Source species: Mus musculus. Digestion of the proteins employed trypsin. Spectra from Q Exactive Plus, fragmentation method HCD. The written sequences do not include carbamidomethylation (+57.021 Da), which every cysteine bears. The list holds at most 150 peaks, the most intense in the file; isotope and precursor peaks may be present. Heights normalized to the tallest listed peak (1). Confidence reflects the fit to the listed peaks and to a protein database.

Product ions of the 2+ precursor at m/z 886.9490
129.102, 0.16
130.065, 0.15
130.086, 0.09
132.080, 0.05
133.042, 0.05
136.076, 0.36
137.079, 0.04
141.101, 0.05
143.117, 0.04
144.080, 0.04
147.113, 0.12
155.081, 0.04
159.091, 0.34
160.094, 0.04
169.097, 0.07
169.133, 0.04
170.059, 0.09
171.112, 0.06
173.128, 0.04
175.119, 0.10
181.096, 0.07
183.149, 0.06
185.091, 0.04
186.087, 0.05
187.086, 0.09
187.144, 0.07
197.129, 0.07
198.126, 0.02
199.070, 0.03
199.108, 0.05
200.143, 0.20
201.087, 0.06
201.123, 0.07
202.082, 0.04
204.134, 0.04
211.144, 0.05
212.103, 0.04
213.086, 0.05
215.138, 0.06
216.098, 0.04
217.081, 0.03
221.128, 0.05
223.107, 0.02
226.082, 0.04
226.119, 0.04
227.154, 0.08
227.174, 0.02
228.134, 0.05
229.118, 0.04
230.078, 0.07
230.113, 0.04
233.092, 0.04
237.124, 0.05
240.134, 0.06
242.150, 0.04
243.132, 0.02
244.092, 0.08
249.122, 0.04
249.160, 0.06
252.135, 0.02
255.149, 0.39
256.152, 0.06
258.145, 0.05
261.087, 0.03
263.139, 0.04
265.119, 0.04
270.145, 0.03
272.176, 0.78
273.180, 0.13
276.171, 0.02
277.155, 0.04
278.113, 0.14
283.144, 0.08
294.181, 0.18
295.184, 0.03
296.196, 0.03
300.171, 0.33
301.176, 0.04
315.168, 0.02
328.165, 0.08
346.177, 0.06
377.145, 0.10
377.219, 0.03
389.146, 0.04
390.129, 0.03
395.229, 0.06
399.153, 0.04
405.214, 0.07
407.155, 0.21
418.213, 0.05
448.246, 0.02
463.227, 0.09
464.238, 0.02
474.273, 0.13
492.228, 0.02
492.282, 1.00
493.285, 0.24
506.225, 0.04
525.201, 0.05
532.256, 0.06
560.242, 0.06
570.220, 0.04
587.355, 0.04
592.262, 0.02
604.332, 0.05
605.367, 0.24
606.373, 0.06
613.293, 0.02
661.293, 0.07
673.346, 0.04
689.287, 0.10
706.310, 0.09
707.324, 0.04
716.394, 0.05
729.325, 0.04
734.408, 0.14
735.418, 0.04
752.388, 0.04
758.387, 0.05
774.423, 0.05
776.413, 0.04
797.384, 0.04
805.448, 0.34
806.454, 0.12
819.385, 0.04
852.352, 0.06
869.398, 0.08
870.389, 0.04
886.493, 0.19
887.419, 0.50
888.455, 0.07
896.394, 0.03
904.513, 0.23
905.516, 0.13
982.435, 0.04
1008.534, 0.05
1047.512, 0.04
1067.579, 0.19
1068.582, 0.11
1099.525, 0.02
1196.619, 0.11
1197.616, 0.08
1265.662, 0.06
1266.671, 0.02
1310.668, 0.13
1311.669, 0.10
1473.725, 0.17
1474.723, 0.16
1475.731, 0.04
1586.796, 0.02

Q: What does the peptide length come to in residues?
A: It contains 14 residues.

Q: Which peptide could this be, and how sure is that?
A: WLYNEYVAELPTFK (confidence 99%)

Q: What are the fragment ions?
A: 147.113 (y1 +K), 294.181 (y2 +F), 395.229 (y3 +T), 492.282 (y4 +P), 605.367 (y5 +L), 734.408 (y6 +E), 805.448 (y7 +A), 904.513 (y8 +V), 1067.579 (y9 +Y), 1196.619 (y10 +E), 1310.668 (y11 +N), 1473.725 (y12 +Y), 1586.796 (y13 +L), 300.171 (b2 +WL), 463.227 (b3 +Y), 706.310 (b5 +NE), 129.102 (y1-18), 130.086 (y1-17), 276.171 (y2-18), 277.155 (y2-17), 377.219 (y3-18), 474.273 (y4-18), 587.355 (y5-18), 716.394 (y6-18), 689.287 (b5-17), 852.352 (b6-17), 272.176 (a2), 143.117 (int. VA-28), 171.112 (int. VA), 181.096 (int. PT-18), 183.149 (int. LP-28), 199.108 (int. PT), 201.087 (int. AE), 211.144 (int. LP), 215.138 (int. EL-28), 216.098 (int. NE-28), 221.128 (int. TF-28), 226.082 (int. NE-18), 243.132 (int. EL), 244.092 (int. NE), 249.122 (int. TF), 263.139 (int. YV), 278.113 (int. YN), 328.165 (int. PTF-18), 346.177 (int. PTF), 389.146 (int. YNE-18), 407.155 (int. YNE), 506.225 (int. NEYV), 570.220 (int. YNEY), 136.076 (imm. Y), 159.091 (imm. W), 137.079 (imm. Y 13C), 160.094 (imm. W 13C), 273.180 (a2 13C), 295.184 (y2 13C), 301.176 (b2 13C), 493.285 (y4 13C), 606.373 (y5 13C), 806.454 (y7 13C), 905.516 (y8 13C), 1068.582 (y9 13C), 1197.616 (y10 13C), 1311.669 (y11 13C), 1474.723 (y12 13C), 1475.731 (y12 13C2)

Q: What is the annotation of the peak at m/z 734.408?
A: The peak at m/z 734.408 is assigned to y6, which represents the last 6 residues (ELPTFK), charge 1+.

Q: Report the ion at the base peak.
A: m/z 492.282: y4, the last 4 residues (PTFK), charge 1+.

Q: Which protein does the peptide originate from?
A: Protein unc-13 homolog A (Unc13a, Q4KUS2), residues 1131 to 1144.